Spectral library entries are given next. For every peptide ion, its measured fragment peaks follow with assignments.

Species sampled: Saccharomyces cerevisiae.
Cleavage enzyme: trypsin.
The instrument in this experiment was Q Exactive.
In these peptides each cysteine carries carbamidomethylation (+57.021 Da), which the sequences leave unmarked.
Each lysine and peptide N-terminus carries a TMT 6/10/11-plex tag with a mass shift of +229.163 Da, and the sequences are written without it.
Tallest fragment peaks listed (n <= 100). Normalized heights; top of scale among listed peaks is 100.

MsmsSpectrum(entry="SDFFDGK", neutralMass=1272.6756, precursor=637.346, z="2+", x=[110.072,112.087,120.081,136.076,156.077,158.093,169.134,173.150,175.016,175.119,175.157,176.160,185.093,186.154,188.160,213.088,215.140,219.135,228.507,228.517,229.168,230.171,233.166,241.156,249.125,261.160,273.213,289.209,315.261,317.203,327.097,335.214,343.254,345.198,349.245,350.248,360.246,361.211,376.277,377.240,397.137,415.147,418.235,423.133,432.207,432.230,433.298,443.319,446.299,471.314,474.239,474.294,492.239,492.267,493.270,504.336,505.319,548.325,550.293,551.305,559.331,566.323,572.269,579.299,589.294,594.318,618.297,628.342,657.379,668.384,683.394,684.429,687.390,695.395,698.371,701.443,726.368,770.428,799.432,800.432,841.395,841.459,842.462,885.454,898.417,916.428,928.498,947.504,956.491,1027.562,1044.537,1055.562,1097.563,1098.560,1101.552,1114.594,1115.576,1116.580,1117.562,1118.573], y=[6.1,4.1,11.2,10.1,2.6,3.0,3.4,5.3,3.1,15.3,3.4,10.8,3.7,3.4,10.0,7.5,2.0,4.3,2.5,2.4,2.3,100.0,2.9,3.1,3.8,2.0,2.6,4.4,2.5,8.3,2.6,2.2,8.2,2.4,2.1,2.8,4.3,2.9,18.4,3.6,3.0,5.1,2.6,2.0,2.5,40.5,42.3,3.5,4.5,35.3,2.0,9.3,2.1,14.4,41.2,4.5,3.3,9.7,6.1,4.5,4.6,13.4,2.9,12.6,2.0,11.1,2.2,2.0,2.7,2.0,7.8,3.9,4.3,9.4,6.0,4.6,5.8,2.6,4.3,5.5,31.1,2.2,13.7,45.0,4.3,5.5,6.0,2.4,25.3,2.8,8.5,4.8,2.5,7.7,3.0,3.0,18.3,20.6,7.0,13.5], assignment=["","","imm. F","","","","","","","","","","","","","","","","","","","cleaved tag","","","","","","a1","","b1","","","","","","","","","y1","","","","","","","b2","y2","","","","","","","","","","","y3","","a3","","","","b3","","","","parent-H2O++","","","","","","y4","a4","","b4","","","","b5","","y5","","b6","","","","","","","","","","","","","","",""])
Certainty: firm

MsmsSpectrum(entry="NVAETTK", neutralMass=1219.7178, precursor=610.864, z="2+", x=[110.071,112.087,113.071,113.109,115.087,117.287,120.081,136.076,141.102,155.093,155.126,156.123,158.093,173.150,175.120,175.157,176.160,186.153,188.160,228.510,229.168,230.171,237.135,241.065,246.156,247.197,248.181,254.162,270.157,273.213,287.183,288.083,297.204,301.208,313.244,316.219,322.187,330.235,340.164,344.214,345.198,358.232,359.120,376.276,415.287,443.282,473.248,477.303,477.327,486.323,490.320,505.298,514.320,515.304,539.341,545.093,548.340,576.335,578.372,588.853,601.861,602.356,615.368,615.405,633.358,643.362,650.388,654.214,676.400,701.368,705.775,707.415,716.416,726.398,744.410,748.384,778.452,791.428,801.428,827.445,845.399,845.460,863.409,863.465,877.522,906.458,934.450,991.564,1004.494,1018.574,1021.585,1045.578,1048.530,1048.605,1061.583,1062.598,1063.601,1065.516,1065.612,1090.421], y=[6.6,38.2,3.6,1.6,6.6,1.5,3.3,1.9,1.9,1.6,1.6,2.0,1.9,7.2,4.1,2.1,8.5,7.5,11.1,4.8,2.7,100.0,2.2,1.8,2.1,2.7,3.3,1.6,3.6,8.9,1.6,1.9,4.1,12.0,3.1,9.3,1.7,1.7,1.7,42.6,3.6,7.4,3.3,27.0,18.1,20.9,3.8,5.9,10.4,2.6,2.1,14.3,18.3,1.6,3.7,1.5,2.6,8.3,15.1,2.5,4.2,8.3,4.9,3.2,4.0,22.8,1.6,1.5,3.7,1.6,1.6,12.1,3.1,3.2,10.3,12.0,21.5,2.0,1.6,1.8,1.6,5.3,35.8,3.5,11.8,2.8,5.8,6.4,2.5,1.8,1.7,4.9,5.4,2.1,2.0,28.3,30.7,2.3,17.6,1.8], assignment=["","","","","","","","","","","","","","","","","","","","","","cleaved tag","","","","","","","","","","","","","","a1","","","","b1","","","","y1","a2","b2","","","y2","a3","","","b3","","","","","","y3","","parent-H2O++","parent-NH3++","a4","","","b4","","","","","","y4","a5","b5-H2O","b5","","y5","","","b6-H2O","","b6","","","y6","","","","","","","","","","","","","","",""])
Certainty: firm

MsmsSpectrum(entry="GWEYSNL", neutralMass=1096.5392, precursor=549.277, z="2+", x=[110.024,110.072,112.113,119.050,120.081,124.040,132.102,133.044,136.076,141.103,155.118,157.061,158.093,159.092,162.092,166.087,173.150,175.016,175.119,176.144,176.160,183.114,183.150,185.056,187.108,188.160,195.158,200.140,201.124,202.083,211.109,212.092,223.143,227.140,228.506,228.515,229.119,230.171,241.084,241.119,246.146,247.109,255.135,257.114,258.109,259.198,265.154,270.146,273.214,275.176,279.151,287.193,299.093,301.209,304.219,315.261,318.075,331.219,343.255,344.215,359.213,368.146,376.277,386.261,388.241,402.219,434.303,445.278,465.146,467.729,469.170,471.765,473.274,473.300,477.325,485.257,489.362,490.320,501.325,517.265,532.275,546.384,574.320,588.429,602.315,651.321,658.330,659.332,660.341,661.350,670.379,719.374,737.384,765.379,824.415,834.400,852.410,938.458,966.458,967.440], y=[1.8,3.6,1.9,3.3,11.1,1.7,8.5,3.7,91.9,1.7,1.8,2.6,2.0,1.8,2.1,7.1,2.1,1.7,6.5,3.6,3.0,3.5,2.5,2.8,6.9,2.2,2.1,5.4,2.3,6.1,2.4,9.3,2.0,6.0,2.2,3.2,9.5,38.9,1.8,2.0,3.1,3.1,3.2,2.4,2.6,2.5,2.1,12.9,1.7,2.4,3.4,19.8,2.0,2.5,4.4,1.9,2.2,2.0,4.0,3.8,1.8,2.0,13.7,3.4,1.8,2.2,1.6,22.0,2.3,3.0,8.7,2.3,25.7,1.8,2.3,4.8,6.0,3.9,3.2,2.0,1.7,2.1,32.6,1.6,100.0,1.8,1.6,1.8,1.9,2.2,2.4,4.6,16.6,21.0,6.7,9.8,5.5,1.6,2.6,5.9], assignment=["","","","","","","y1","","imm. Y","","","","","imm. W","","","","","","","","","","","","","","","","int(SN)","","","","","","","y2-NH3","cleaved tag","","","y2","","","","","a1","","","","","","b1","","","","","","","","","","","","","","","","a2","","","","","b2","","","","","","","","","","a3","","b3","","","","","","","","a4","b4","a5","b5-H2O","b5","a6","b6",""])
Certainty: good

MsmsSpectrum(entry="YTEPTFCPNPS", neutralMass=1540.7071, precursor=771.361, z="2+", x=[110.072,120.081,133.043,136.076,165.103,167.082,171.113,173.150,175.120,176.160,181.098,184.109,185.093,186.154,188.160,195.077,203.103,212.104,228.516,230.171,248.182,258.091,264.136,283.094,288.204,300.120,315.261,316.199,317.147,317.203,329.240,331.220,343.255,345.199,359.214,365.240,372.135,376.277,388.255,393.235,414.200,416.251,426.200,433.276,446.246,456.340,476.276,476.734,487.273,490.732,494.283,504.336,509.266,516.315,531.747,534.347,541.257,543.329,543.368,544.310,545.296,573.310,579.300,595.331,605.316,613.330,614.402,614.444,623.325,624.430,630.356,638.318,641.326,642.399,642.441,646.362,647.366,657.374,658.352,720.378,726.414,727.447,743.441,777.400,793.431,801.383,803.415,815.403,821.426,895.534,896.474,916.250,922.490,924.472,940.500,950.485,968.494,1037.517,1100.533,1128.527], y=[8.2,20.7,11.9,6.0,5.5,8.6,2.1,7.3,2.9,5.5,3.6,7.0,2.1,2.2,3.1,5.6,58.2,19.8,4.8,60.3,5.2,2.2,1.9,6.0,1.9,3.9,5.1,2.0,3.4,3.8,3.1,4.5,10.3,1.9,2.6,4.0,2.3,6.1,6.7,12.1,2.5,25.6,2.3,2.4,2.2,4.6,2.1,2.3,2.4,3.8,11.7,1.9,2.2,6.9,2.2,2.8,2.8,11.5,9.0,49.1,4.9,3.5,2.3,9.9,4.0,4.5,4.2,2.2,41.1,4.3,37.7,2.8,2.1,3.3,4.9,2.4,2.9,4.8,100.0,4.0,4.0,4.6,35.2,5.3,8.5,3.8,15.2,2.3,21.8,1.9,2.0,2.0,2.3,5.4,15.3,4.0,12.5,2.7,12.3,6.0], assignment=["","imm. F","imm. C(cam)","imm. Y","","","","","","","","","y2-H2O","","","","y2","","","cleaved tag","","","","","","y3-NH3","","","y3","","","","","","","a1","int(CPN)","","","b1","y4","","","","","","b2-H2O","","","","b2","","","","","","","","","","","","","a3","b3-H2O","","","","b3","","","","","","","","","","","b4","","","","","a5","","b5-H2O","","b5","","","","","","a6","b6-H2O","b6","","a7","b7"])
Certainty: firm